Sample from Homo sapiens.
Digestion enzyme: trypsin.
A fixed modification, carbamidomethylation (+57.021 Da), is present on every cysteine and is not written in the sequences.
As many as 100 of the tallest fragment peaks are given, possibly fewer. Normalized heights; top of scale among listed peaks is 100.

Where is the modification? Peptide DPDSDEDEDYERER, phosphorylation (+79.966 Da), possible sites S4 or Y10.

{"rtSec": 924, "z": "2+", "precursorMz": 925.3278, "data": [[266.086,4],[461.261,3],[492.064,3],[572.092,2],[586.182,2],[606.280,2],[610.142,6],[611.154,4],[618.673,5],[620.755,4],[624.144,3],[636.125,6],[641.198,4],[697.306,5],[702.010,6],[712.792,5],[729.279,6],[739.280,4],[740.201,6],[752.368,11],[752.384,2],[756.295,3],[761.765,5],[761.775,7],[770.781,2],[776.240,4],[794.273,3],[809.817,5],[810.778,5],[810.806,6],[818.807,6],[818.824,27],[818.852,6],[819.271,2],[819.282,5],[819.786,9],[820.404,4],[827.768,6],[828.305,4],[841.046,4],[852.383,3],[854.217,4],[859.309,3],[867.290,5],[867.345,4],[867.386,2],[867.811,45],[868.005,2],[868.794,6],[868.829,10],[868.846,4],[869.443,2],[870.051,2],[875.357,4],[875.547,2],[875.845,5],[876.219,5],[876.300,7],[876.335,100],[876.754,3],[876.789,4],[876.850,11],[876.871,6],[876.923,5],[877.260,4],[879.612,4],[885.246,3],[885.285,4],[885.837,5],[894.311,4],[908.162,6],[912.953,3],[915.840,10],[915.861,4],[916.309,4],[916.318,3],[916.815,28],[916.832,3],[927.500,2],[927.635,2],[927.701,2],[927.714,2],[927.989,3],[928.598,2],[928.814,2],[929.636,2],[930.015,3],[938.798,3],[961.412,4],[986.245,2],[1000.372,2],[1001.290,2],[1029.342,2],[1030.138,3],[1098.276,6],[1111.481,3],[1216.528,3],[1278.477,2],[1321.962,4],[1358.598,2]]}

There is a fit between b5 at 610.142, y5 at 752.368 and b9 at 1098.276 and S4, and none between b5 at 610.142, y5 at 752.368 and b9 at 1098.276 and Y10. The modified site is S4, giving DPDS[+79.9663]DEDEDYERER.

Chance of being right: 99%
Peak assignments:
m/z 876.335: parent-H3PO4++
m/z 867.811: y13++
m/z 916.815: parent-NH3++
m/z 818.824: y13-H3PO4++
m/z 752.368: y5
m/z 819.786: y12++ isotope
m/z 761.775: y11++
m/z 1098.276: b9
m/z 610.142: b5
m/z 810.778: y12-NH3++
m/z 712.792: y11-H3PO4++
m/z 819.282: y12++
m/z 620.755: y9++
m/z 885.285: b8-H3PO4
m/z 854.217: b7
m/z 641.198: b6-H3PO4
m/z 859.309: y13-NH3++
m/z 1111.481: y8
m/z 916.318: parent-H2O++
m/z 867.386: y6